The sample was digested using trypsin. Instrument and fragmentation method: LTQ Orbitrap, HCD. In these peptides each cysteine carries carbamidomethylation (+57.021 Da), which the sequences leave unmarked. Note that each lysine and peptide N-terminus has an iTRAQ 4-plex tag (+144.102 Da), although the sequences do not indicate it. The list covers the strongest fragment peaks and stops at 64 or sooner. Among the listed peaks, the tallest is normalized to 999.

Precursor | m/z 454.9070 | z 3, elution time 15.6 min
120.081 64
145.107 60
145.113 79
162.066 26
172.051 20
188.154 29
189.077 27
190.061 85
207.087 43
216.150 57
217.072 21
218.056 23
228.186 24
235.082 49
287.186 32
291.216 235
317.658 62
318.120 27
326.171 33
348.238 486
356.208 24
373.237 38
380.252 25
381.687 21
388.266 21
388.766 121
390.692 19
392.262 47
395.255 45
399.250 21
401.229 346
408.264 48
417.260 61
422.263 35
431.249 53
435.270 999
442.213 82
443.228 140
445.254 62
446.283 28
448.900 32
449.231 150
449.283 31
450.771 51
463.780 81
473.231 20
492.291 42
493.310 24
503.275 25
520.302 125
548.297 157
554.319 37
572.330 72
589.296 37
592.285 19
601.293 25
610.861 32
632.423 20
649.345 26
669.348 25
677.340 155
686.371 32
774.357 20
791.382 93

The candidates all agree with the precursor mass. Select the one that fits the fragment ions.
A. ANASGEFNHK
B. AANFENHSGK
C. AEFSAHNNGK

B fits best. Matched b and y fragment ions: 3 for A, 11 for B and 3 for C.

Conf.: 0.99
Fragment matches: y1+ (291.216), y2+ (348.238), y3+ (435.270), y4+ (572.330), y5+ (686.371), b1+ (216.150), b2+ (287.186), b3+ (401.229), b4+ (548.297), b5+ (677.340), b6+ (791.382), y3-H2O+ (417.260), y4-H2O+ (554.319), y5-NH3+ (669.348), y7-NH3++ (473.231), b6-NH3+ (774.357), a1+ (188.154), a3+ (373.237), a4+ (520.302), a5+ (649.345), p-H2O+++ (448.900), p-NH3+++ (449.231), immonium F (120.081)